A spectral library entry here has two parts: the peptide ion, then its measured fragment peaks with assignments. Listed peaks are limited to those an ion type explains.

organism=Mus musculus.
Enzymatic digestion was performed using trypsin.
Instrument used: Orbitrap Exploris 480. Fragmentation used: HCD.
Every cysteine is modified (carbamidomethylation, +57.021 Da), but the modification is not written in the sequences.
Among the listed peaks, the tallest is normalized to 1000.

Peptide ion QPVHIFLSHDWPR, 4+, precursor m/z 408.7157
110.0712 [1000] immonium H
120.0806 [425] immonium F
458.2509 [365] y3
444.2339 [244] b4-H2O
573.2759 [228] y4
175.1188 [216] y1
797.3677 [195] y6
355.6717 [172] y5++
272.1717 [168] y2
399.1870 [149] y6++
445.2228 [146] b4-NH3
233.1646 [136] internal IF-CO
436.5597 [106] y10+++
529.2603 [104] y8++
208.1081 [100] b2-H2O
201.1231 [96] internal LS
237.1347 [83] internal VH
710.3364 [80] y5
223.1549 [78] internal HI-CO
558.3047 [75] b5-NH3
455.7297 [74] y7++
307.1765 [73] b3-H2O
159.0915 [72] immonium W
251.1497 [72] internal HI
255.1447 [70] y2-NH3
261.1593 [69] internal IF
222.6214 [66] b4-H2O++
Certainty: 0.99

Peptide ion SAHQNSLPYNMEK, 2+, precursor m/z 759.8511
110.0711 [1000] immonium H
781.3533 [849] y6
296.1335 [513] b3
375.1682 [396] internal PYN
147.1126 [342] y1
129.1020 [288] y1-H2O
738.3500 [285] b7
278.1234 [274] b3-H2O
720.3413 [270] b7-H2O
266.1243 [240] internal HQ
424.1933 [240] b4
1095.5104 [230] y9
521.2380 [219] y4
258.1442 [211] y2-H2O
407.1960 [206] y3
130.0860 [204] y1-NH3
680.8194 [172] y11++
625.2672 [172] b6
607.2565 [169] b6-H2O
276.1547 [167] y2
538.2363 [141] b5
981.4639 [132] y8
1206.5472 [123] y10-NH3
764.3277 [123] y6-NH3
635.2470 [122] internal PYNME
1223.5698 [117] y10
894.4384 [101] y7
506.2063 [97] internal PYNM
1112.5117 [75] b10
Certainty: 0.99

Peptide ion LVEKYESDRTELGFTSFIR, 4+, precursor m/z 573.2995
120.0806 [1000] immonium F
522.3034 [410] y4
185.1645 [312] a2
136.0755 [283] immonium Y
623.3512 [258] y5
175.1189 [232] y1
910.9433 [211] y15++
435.2715 [188] y3
213.1593 [145] b2
288.2026 [105] y2
829.4142 [98] y14++
675.8289 [90] b11++
901.9437 [81] y15-H2O++
760.8846 [79] b13++
820.4138 [75] y14-H2O++
831.4290 [71] b7-H2O
171.1123 [66] internal LG
764.8912 [65] y13++
342.2025 [64] b3
Certainty: 0.99

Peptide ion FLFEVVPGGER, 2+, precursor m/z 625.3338
361.1869 [1000] y3
120.0806 [871] immonium F
515.2566 [467] y5
989.5045 [339] y9
233.1647 [318] a2
614.3243 [239] y6
713.3962 [228] y7
175.1189 [222] y1
261.1595 [221] b2
842.4354 [187] y8
Certainty: 0.99